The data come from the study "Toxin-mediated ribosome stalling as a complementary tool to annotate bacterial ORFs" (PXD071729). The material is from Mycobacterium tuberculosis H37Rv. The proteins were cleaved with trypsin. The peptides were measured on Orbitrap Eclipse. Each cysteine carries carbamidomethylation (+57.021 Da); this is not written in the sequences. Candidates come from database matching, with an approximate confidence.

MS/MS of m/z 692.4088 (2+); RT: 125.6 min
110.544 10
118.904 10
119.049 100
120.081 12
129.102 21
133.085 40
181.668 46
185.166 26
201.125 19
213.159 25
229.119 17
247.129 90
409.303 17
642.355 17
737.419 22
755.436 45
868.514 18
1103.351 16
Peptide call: LVATAIDALLGVDL
Chance of being right: 90%
Mods: none; Theoretical neutral mass: 1382.8021 Da; Precursor mass error: +0.7 ppm; Share of listed intensity explained: 44%; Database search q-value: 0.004; Protein: L-cysteine:1D-myo-inositol 2-amino-2-deoxy-alpha-D-glucopyranoside ligase (mshC, P9WJM9); Protein positions: 401-414; Precursor neutral mass: 1382.803 Da
Labelled peaks: {"a_2+": 185.166, "b_2+": 213.159, "y_2-H2O+": 229.119, "y_2+": 247.129, "b_8-H2O+": 737.419, "b_8+": 755.436, "b_9+": 868.514}